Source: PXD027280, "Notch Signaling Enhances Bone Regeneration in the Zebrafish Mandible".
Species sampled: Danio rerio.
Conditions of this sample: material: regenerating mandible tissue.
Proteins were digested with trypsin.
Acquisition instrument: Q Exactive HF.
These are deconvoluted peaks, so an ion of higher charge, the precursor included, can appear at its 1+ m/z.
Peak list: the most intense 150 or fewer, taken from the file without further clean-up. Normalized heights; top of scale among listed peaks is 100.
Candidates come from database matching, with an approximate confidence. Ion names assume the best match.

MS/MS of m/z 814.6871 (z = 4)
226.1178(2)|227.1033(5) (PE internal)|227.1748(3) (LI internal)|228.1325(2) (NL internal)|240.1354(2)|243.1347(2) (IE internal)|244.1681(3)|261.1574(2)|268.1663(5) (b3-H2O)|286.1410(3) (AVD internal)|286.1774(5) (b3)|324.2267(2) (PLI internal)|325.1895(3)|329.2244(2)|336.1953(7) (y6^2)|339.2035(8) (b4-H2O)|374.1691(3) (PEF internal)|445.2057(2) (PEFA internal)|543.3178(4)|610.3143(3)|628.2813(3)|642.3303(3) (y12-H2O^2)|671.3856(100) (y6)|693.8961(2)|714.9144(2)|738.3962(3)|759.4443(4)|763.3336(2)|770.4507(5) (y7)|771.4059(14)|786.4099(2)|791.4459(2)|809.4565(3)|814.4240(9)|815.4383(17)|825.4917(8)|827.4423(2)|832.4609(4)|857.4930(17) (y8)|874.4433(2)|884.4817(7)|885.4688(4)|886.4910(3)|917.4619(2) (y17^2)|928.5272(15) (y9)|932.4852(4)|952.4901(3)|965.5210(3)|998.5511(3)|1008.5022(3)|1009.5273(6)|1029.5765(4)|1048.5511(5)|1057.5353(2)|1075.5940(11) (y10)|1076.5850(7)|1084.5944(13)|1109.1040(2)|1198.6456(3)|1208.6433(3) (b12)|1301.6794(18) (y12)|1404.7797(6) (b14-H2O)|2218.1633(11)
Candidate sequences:
- IATAPLIEAVDNLTIFASNPEFASVPAQISR 90%
Elemental formula: C147H235N37O46
Calculated monoisotopic mass: 3254.7187 Da
Share of listed intensity explained: 56%
Backbone bonds with an ion: 9 of 30
Organism: Danio rerio
Neutral mass: 3254.719 Da
Order not shown by the fragments: I1-T3, A4-N12, L13-T14, I15-N19, P20-E21, P26-R31